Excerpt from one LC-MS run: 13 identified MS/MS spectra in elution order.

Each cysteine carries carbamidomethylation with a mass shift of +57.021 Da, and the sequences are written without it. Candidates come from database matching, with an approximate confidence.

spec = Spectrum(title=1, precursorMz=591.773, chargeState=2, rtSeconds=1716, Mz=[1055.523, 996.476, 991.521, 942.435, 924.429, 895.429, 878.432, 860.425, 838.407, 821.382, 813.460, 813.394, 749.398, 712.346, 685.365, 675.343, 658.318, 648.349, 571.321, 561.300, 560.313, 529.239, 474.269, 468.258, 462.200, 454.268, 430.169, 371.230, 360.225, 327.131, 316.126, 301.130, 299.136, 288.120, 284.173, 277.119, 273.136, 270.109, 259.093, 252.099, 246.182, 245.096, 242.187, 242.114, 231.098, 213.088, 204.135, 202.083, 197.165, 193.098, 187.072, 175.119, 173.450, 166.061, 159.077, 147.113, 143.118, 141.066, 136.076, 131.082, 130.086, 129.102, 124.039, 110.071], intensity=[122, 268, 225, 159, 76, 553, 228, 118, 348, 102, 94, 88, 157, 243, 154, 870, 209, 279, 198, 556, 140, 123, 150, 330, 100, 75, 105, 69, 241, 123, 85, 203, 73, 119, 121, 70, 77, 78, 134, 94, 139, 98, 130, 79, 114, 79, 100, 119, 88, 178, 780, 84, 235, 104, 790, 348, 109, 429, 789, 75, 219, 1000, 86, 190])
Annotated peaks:
ion	m/z
y1-H2O	129.102
y1-NH3	130.086
immonium Y	136.076
y1	147.113
a2	159.077
b2	187.072
internal-NS	202.083
internal-ET-H2O	213.088
internal-ET	231.098
y2	246.182
b3-H2O	270.109
b3	288.120
internal-NSN	316.126
b4-H2O	327.131
y3	360.225
internal-NSNN	430.169
y4	474.269
y5	561.300
y6-NH3	658.318
y6	675.343
y7-NH3	821.382
y7	838.407
y8	895.429
y9	996.476
Shortlist: {"GETGYNSNNVK": "almost certain"}

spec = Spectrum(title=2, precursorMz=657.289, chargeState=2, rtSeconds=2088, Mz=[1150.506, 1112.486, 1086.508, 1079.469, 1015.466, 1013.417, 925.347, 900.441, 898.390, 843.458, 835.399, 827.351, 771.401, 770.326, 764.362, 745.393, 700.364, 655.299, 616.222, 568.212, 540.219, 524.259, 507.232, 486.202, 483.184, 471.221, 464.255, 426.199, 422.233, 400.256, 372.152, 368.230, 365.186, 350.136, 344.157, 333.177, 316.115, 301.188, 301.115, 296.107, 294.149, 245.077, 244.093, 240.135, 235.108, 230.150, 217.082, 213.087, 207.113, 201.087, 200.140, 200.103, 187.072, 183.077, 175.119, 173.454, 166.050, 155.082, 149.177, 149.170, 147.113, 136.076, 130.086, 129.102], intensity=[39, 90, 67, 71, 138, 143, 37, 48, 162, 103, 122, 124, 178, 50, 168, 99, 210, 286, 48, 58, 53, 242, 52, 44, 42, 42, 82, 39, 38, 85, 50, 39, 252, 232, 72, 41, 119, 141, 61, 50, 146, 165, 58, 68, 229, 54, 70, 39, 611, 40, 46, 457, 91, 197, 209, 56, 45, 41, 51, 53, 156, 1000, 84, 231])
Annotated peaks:
ion	m/z
y1-H2O	129.102
y1-NH3	130.086
immonium Y	136.076
y1	147.113
a2	207.113
y2-CH4SO	230.150
b2	235.108
y2	294.149
internal-GNE	301.115
y3-CH4SO	301.188
internal-ADE	316.115
b3	350.136
y3	365.186
internal-EAGN	372.152
y4-CH4SO	400.256
y4	464.255
y7-CH4SO	700.364
y7	764.362
y8-CH4SO	771.401
y8	835.399
y9-CH4SO	900.441
y10-CH4SO	1015.466
y10	1079.469
y11-CH4SO	1086.508
y11	1150.506
Shortlist: {"YADEAGNEVAM[Oxidation]K": "almost certain"}

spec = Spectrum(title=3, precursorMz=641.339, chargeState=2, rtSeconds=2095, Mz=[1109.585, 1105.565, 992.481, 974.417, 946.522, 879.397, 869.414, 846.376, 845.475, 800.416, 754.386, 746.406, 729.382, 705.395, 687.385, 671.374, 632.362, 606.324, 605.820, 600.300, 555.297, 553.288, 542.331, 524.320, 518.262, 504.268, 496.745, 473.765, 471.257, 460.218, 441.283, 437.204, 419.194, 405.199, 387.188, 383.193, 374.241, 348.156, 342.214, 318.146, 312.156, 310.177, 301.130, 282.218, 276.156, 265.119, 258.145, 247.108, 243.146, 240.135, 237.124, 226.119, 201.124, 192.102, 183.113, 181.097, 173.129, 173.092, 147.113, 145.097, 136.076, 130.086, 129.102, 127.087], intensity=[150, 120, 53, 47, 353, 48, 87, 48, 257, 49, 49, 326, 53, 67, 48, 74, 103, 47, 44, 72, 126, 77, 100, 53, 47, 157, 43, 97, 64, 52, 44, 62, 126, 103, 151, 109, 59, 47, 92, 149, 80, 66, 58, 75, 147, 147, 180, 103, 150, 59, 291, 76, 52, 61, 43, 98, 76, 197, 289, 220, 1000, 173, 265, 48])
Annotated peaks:
ion	m/z
y1-H2O	129.102
y1-NH3	130.086
immonium Y	136.076
a2	145.097
y1	147.113
b2	173.092
internal-TV-CO	173.129
internal-TV-H2O	183.113
internal-TV	201.124
internal-TY-CO	237.124
internal-NK	243.146
internal-TY-H2O	247.108
y2-H2O	258.145
internal-TY	265.119
y2	276.156
b3-H2O	318.146
internal-VNK	342.214
y3-H2O	387.188
y3	405.199
b4-H2O	419.194
b4	437.204
internal-VNKV	441.283
internal-NKVE	471.257
y8^2	473.765
y4	504.268
b5-H2O	518.262
y9^2	555.297
y10^2	605.820
y10^2 13C	606.324
y5	632.362
y6-NH3	729.382
y6	746.406
y7	845.475
y8	946.522
y9	1109.585
Shortlist: {"ATYTVNKVEEK": "almost certain"}

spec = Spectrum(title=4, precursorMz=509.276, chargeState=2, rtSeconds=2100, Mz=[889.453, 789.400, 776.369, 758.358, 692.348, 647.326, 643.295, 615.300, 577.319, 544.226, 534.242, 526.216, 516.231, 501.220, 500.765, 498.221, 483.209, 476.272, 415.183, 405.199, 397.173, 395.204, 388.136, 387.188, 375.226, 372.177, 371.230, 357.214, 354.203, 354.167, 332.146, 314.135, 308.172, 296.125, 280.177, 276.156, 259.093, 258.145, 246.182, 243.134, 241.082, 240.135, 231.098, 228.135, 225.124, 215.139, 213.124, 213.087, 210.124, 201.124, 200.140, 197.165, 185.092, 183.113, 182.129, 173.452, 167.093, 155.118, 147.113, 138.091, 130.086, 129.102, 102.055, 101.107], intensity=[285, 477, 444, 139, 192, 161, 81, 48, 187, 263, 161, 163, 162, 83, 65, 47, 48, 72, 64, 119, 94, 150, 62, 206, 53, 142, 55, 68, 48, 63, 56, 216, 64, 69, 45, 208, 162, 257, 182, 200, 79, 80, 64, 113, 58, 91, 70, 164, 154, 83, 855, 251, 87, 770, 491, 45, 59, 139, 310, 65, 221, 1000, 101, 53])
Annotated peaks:
ion	m/z
a1	101.107
immonium E	102.055
y1-H2O	129.102
y1-NH3	130.086
y1	147.113
y2-H2O	258.145
y2	276.156
internal-EIE-H2O	354.167
b3-NH3	354.203
b3	371.230
internal-EIE	372.177
y3-H2O	387.188
internal-EEE	388.136
y3	405.199
prec-NH3^2	500.765
internal-EIEE	501.220
y4-H2O	516.231
y4	534.242
y5	647.326
y6-H2O	758.358
y6	776.369
y7	889.453
Shortlist: {"KIEIEEEK": "almost certain"}
Probably mixed in: QVPDTTEVK (2+), giving b2 228.135, y2 246.182, y3 375.226, y4 476.272, y5 577.319, y6 692.348, y7 789.400

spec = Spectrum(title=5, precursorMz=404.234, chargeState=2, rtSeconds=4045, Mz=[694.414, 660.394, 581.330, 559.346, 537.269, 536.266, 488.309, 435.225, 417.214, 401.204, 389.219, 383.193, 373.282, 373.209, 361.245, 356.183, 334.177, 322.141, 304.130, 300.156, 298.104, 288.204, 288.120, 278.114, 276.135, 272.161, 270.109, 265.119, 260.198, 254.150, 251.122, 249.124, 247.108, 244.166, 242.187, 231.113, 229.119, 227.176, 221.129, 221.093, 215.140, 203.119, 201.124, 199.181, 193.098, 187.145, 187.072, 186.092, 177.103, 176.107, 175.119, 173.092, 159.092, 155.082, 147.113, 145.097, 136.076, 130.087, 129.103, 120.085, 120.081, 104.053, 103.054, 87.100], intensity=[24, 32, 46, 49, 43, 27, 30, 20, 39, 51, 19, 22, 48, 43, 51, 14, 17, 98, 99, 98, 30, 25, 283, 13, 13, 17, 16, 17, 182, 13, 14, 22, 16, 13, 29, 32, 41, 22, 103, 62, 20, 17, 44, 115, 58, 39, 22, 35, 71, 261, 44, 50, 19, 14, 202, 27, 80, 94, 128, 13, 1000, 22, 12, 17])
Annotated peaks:
ion	m/z
immonium F	120.081
y1-H2O	129.103
y1-NH3	130.087
internal-TA-CO	145.097
y1	147.113
internal-TA-H2O	155.082
internal-TA	173.092
internal-AD	187.072
internal-LL-CO	199.181
internal-DL-CO	201.124
a2	221.129
internal-LL	227.176
internal-DL	229.119
b2-H2O	231.113
y2-H2O	242.187
b2	249.124
y2	260.198
internal-TAD-H2O	270.109
internal-TAD	288.120
internal-ADL	300.156
y3	373.282
internal-TADL	401.204
y4	488.309
y5	559.346
y6	660.394
Shortlist: {"FTADLLK": "almost certain"}

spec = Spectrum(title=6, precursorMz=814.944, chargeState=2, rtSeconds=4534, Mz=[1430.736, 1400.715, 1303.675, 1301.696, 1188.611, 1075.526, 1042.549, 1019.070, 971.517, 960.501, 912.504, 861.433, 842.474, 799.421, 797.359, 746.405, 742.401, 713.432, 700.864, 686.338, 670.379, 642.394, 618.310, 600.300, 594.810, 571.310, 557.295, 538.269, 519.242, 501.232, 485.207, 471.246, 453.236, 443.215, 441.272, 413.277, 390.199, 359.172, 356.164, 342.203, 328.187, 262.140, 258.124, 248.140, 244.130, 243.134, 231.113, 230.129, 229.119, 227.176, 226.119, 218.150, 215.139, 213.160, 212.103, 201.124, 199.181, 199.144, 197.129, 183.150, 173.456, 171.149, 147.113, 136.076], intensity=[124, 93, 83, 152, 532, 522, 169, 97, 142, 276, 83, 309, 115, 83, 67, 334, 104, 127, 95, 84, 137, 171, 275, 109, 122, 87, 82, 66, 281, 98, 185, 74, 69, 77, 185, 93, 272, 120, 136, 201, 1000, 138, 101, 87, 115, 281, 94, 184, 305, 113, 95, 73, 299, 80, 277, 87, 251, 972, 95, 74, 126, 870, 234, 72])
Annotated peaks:
ion	m/z
y1	147.113
a2	171.149
b2	199.144
internal-IL-CO	199.181
internal-VE-CO	201.124
internal-EI-CO	215.139
internal-IL	227.176
internal-VE	229.119
internal-EI	243.134
y2-H2O	244.130
y2	262.140
b3	328.187
internal-VEI	342.203
y4	390.199
a4	413.277
b4	441.272
internal-LDVD	443.215
internal-EILD	471.246
y5-H2O	501.232
y5	519.242
y10^2	538.269
y11^2	594.810
y6-H2O	600.300
y6	618.310
y7	746.405
y8	861.433
y9	960.501
y10	1075.526
y11	1188.611
y12	1301.696
y13	1430.736
Shortlist: {"VVEILDVDKVEGADK": "almost certain"}

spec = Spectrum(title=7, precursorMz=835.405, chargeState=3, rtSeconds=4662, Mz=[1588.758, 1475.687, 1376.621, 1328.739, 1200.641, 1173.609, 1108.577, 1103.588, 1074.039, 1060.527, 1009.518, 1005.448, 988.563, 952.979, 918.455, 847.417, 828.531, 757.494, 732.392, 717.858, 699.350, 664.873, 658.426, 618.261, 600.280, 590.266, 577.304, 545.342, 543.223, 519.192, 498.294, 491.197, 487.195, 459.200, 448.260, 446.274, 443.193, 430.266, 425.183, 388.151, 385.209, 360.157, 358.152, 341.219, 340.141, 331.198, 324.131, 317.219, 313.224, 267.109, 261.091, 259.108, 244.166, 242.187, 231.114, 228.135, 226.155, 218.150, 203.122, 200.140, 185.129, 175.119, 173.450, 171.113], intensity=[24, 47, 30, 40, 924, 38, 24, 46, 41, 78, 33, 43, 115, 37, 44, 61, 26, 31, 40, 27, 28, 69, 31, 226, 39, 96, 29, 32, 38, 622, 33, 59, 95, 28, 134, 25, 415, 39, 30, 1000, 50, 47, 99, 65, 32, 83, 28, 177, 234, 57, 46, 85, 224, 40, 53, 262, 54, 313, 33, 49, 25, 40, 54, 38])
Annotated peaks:
ion	m/z
y2-H2O	226.155
y2	244.166
y3	331.198
b3-H2O	340.141
b3	358.152
y4	430.266
a4	459.200
b4	487.195
b5	600.280
b6	699.350
y12^2	717.858
y16^2	952.979
y17^2	1009.518
y18^2	1074.039
Shortlist: {"YGHEIVEIEPERVNYMDVSPK": "highly likely"}
Probably mixed in: LGGLKPDCAVIVATVR (2+), giving b2 171.113, y1 175.119, b3 228.135, b4 341.219, y4 446.274, y5 545.342, y6 658.426, y7 757.494, y8 828.531, y9 988.563, y10 1103.588, y11 1200.641, y12 1328.739

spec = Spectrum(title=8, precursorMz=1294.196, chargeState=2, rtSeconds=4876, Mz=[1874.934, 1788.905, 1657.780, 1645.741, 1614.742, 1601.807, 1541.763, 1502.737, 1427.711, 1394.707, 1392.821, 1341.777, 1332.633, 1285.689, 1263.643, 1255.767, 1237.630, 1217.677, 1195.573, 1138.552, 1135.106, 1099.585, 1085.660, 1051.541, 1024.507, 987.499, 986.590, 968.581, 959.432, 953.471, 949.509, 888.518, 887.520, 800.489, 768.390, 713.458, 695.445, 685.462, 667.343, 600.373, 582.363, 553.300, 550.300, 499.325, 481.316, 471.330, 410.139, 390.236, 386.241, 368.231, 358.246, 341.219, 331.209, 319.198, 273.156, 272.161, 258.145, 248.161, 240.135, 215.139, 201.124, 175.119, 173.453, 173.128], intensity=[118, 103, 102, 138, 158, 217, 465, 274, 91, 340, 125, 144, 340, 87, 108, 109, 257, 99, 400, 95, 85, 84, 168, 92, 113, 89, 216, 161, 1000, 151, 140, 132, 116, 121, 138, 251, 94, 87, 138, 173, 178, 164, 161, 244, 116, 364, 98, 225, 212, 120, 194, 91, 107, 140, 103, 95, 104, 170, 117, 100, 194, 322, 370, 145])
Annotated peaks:
ion	m/z
internal-SI-CO	173.128
internal-SI	201.124
internal-IT	215.139
internal-GSI-H2O	240.135
y2	248.161
internal-GSI	258.145
b3	273.156
y3	319.198
a4	358.246
b4-H2O	368.231
b4	386.241
y4	390.236
a5	471.330
b5-H2O	481.316
b5	499.325
y5	553.300
b6-H2O	582.363
b6	600.373
y6	667.343
a7	685.462
b7-H2O	695.445
b7	713.458
y7	768.390
b8	800.489
b9	887.520
y9	953.471
b10-H2O	968.581
b10	986.590
y10	1024.507
b11	1085.660
b22^2	1099.585
b23^2	1135.106
y11	1138.552
y12	1195.573
b13	1255.767
prec-NH3^2	1285.689
y13	1332.633
b14	1392.821
y14-H2O	1427.711
y15	1502.737
y16	1601.807
y19	1874.934
Shortlist: {"KGSIITLSSVVGLHGNAGQTNYAATK": "almost certain"}

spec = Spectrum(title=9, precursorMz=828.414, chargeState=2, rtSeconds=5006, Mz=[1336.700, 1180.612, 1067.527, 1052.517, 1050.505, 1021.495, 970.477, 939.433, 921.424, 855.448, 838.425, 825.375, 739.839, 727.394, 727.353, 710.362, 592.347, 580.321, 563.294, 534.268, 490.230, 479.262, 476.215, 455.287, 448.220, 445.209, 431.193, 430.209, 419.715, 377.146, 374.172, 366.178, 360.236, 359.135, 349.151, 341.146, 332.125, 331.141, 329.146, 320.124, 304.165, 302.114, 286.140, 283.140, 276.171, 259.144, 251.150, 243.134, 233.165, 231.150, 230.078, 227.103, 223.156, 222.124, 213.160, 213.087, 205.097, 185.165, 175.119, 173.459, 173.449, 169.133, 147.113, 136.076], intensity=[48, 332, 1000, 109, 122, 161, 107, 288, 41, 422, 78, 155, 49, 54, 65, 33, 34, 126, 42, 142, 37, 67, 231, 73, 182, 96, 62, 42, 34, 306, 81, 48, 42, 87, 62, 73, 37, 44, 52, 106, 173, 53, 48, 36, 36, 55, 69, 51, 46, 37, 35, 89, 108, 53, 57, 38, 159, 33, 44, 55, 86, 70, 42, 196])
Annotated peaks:
ion	m/z
immonium Y	136.076
y1	147.113
internal-VL-CO	185.165
internal-FG	205.097
internal-PD	213.087
internal-VL	213.160
b3-H2O	302.114
internal-FGV	304.165
b3	320.124
internal-PDQ	341.146
a4	349.151
b4-H2O	359.135
y3	360.236
b4	377.146
y7-NH3^2	419.715
a5	448.220
b5	476.215
y9^2	534.268
y5-NH3	563.294
y5	580.321
y6-NH3	710.362
y6	727.394
y7-NH3	838.425
y7	855.448
y8	970.477
y9-NH3	1050.505
y9	1067.527
y10	1180.612
y12	1336.700
Shortlist: {"GDFGVLPDQFGYGRK": "almost certain"}
Probably mixed in: HIDLLSDQTSCHAVYDGGYCPVGTSFEER (4+), giving y1 175.119, b2 251.150, b3 366.178, b4 479.262, b5 592.347, y7 825.375, y9 1021.495

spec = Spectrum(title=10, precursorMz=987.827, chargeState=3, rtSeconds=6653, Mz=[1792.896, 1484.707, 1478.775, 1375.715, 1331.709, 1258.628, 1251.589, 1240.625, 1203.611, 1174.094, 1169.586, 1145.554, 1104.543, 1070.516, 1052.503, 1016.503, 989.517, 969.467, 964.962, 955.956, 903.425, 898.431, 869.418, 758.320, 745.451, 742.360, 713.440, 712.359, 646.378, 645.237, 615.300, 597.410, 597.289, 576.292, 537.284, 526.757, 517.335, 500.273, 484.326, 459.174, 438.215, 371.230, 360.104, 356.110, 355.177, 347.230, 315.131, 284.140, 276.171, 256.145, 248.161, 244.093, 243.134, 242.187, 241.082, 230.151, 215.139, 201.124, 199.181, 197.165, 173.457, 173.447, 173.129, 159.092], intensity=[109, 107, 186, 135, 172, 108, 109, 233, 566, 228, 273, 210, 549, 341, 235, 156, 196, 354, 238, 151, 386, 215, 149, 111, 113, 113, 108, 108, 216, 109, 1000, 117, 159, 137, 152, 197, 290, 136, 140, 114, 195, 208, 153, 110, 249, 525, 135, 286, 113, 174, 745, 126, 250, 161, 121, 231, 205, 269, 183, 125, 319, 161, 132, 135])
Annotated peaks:
ion	m/z
immonium W	159.092
internal-TV-CO	173.129
internal-TV	201.124
internal-LE-CO	215.139
y2-H2O	230.151
b2	242.187
internal-LE	243.134
internal-NE	244.093
y2	248.161
internal-PW-CO	256.145
internal-FK	276.171
internal-PW	284.140
internal-ANE	315.131
y3	347.230
internal-PWA	355.177
internal-DDE	360.104
b3	371.230
internal-VDDE	459.174
b4	500.273
y5	517.335
b9-H2O^2	526.757
b10-H2O^2	576.292
b5-H2O	597.289
b5	615.300
y6	646.378
b6	712.359
b13^2	742.360
y7	745.451
b7	898.431
b8	969.467
y9	989.517
b9-H2O	1052.503
b9	1070.516
y10	1104.543
b10	1169.586
y21^2	1174.094
y11	1203.611
b11	1240.625
b22^2	1251.589
y12	1331.709
y13	1478.775
y16	1792.896
Shortlist: {"KLEEDPWATVANEFKVDDEVEGIVTK": "almost certain"}

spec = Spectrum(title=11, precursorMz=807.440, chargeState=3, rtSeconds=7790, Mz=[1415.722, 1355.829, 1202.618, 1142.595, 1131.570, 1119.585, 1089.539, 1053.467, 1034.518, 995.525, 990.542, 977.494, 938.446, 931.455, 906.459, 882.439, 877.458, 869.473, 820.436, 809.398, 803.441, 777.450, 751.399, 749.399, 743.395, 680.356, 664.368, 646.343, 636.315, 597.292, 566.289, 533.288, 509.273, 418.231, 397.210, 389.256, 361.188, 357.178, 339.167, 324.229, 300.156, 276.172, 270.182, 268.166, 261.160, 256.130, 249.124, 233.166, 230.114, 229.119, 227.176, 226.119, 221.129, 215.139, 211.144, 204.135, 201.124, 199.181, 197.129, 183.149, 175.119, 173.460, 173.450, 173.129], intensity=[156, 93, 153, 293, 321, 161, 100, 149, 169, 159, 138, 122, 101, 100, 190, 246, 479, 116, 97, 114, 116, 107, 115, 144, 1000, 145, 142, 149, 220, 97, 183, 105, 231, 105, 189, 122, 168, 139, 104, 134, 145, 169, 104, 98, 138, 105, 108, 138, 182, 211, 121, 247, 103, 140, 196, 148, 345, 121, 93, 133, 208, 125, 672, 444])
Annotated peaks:
ion	m/z
internal-PGA	226.119
internal-TPG	256.130
internal-PGL	268.166
b2	276.172
internal-GLE	300.156
internal-LPI	324.229
b3	389.256
internal-PGLE	397.210
y11^2	566.289
internal-PGLEAE	597.292
y6	646.343
y7	743.395
y8	906.459
y9	977.494
y10	1034.518
y11	1131.570
Shortlist: {"FKLPILTFIDTPGAYPGLEAEK": "highly likely"}

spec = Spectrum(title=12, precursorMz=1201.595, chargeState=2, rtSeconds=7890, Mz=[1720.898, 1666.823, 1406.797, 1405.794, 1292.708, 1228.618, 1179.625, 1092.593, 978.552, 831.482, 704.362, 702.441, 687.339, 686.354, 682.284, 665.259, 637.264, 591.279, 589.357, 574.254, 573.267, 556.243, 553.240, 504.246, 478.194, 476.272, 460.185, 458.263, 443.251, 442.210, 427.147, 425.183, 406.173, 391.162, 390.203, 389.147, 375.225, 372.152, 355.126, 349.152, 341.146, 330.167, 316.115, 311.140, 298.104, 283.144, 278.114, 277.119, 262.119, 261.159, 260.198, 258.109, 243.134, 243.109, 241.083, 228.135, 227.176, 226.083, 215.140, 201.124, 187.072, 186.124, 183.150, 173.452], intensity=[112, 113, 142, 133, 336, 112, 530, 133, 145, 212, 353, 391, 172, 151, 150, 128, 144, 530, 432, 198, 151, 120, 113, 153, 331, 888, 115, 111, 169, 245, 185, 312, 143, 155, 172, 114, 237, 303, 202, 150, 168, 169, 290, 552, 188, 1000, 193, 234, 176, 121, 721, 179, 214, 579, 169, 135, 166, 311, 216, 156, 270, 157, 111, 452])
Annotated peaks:
ion	m/z
internal-EG	187.072
internal-IS	201.124
internal-IT	215.140
internal-II	227.176
internal-NQ	243.109
internal-EI	243.134
internal-QE	258.109
y2	260.198
internal-NF	262.119
internal-FE	277.119
internal-YN	278.114
a2	283.144
internal-EGE-H2O	298.104
b2	311.140
internal-EGE	316.115
internal-ITD	330.167
internal-SNF	349.152
internal-NQE	372.152
y3	375.225
internal-FEL	390.203
internal-NFE	391.162
internal-YNQ	406.173
b3	425.183
internal-EIIS	443.251
y4-H2O	458.263
y4	476.272
internal-SNFE	478.194
internal-NFEL	504.246
b4	553.240
y5	589.357
b5-NH3	665.259
b5	682.284
y6	702.441
y7	831.482
y8	978.552
y9	1092.593
y10	1179.625
y11	1292.708
y12	1405.794
y12 13C	1406.797
y15	1720.898
Shortlist: {"FYNQEGEEIISNFELITDIK": "almost certain"}

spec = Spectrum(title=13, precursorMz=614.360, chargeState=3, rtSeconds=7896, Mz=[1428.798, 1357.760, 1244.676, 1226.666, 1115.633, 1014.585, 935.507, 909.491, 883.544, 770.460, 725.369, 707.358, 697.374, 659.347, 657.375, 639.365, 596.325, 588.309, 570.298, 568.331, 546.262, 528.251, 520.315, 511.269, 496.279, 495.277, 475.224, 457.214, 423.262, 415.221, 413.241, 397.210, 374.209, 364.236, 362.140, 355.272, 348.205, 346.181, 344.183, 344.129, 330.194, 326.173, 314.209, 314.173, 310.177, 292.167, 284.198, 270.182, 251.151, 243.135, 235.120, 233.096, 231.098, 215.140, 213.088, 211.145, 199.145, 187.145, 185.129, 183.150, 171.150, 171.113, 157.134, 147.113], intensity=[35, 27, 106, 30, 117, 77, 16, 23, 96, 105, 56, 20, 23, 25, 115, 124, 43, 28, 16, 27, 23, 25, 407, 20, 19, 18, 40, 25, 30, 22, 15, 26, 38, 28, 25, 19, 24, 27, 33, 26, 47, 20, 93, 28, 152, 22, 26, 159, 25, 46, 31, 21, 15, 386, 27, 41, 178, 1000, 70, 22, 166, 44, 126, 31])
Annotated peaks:
ion	m/z
y1	147.113
internal-AI-CO	157.134
internal-VA	171.113
internal-VV-CO	171.150
internal-PI-CO	183.150
internal-AI	185.129
a2	187.145
internal-VV	199.145
internal-PI	211.145
internal-ET-H2O	213.088
b2	215.140
internal-ET	231.098
internal-TM	233.096
internal-HP	235.120
internal-IE	243.135
internal-LH	251.151
internal-VVA	270.182
internal-VAI	284.198
y2-H2O	292.167
y2	310.177
internal-AIE	314.173
b3	314.209
internal-IET-H2O	326.173
internal-ETM-H2O	344.129
internal-IET	344.183
internal-TMI	346.181
internal-LHP	348.205
internal-ETM	362.140
internal-ILH	364.236
internal-PIY	374.209
internal-VAIE	413.241
internal-AIET	415.221
y3	423.262
internal-IETM	475.224
internal-MILH	495.277
internal-HPIY	511.269
y4	520.315
y5	657.375
y6	770.460
y7	883.544
y8	1014.585
y9	1115.633
y10-H2O	1226.666
y10	1244.676
y11	1357.760
y12	1428.798
Shortlist: {"TIVVAIETMILHPIYK": "almost certain"}

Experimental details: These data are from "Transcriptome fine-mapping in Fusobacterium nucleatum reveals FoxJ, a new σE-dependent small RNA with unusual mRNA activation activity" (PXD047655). Organism: Fusobacterium nucleatum subsp. nucleatum ATCC 23726. The digestion used trypsin. Recorded with HCD fragmentation (instrument: Orbitrap Fusion).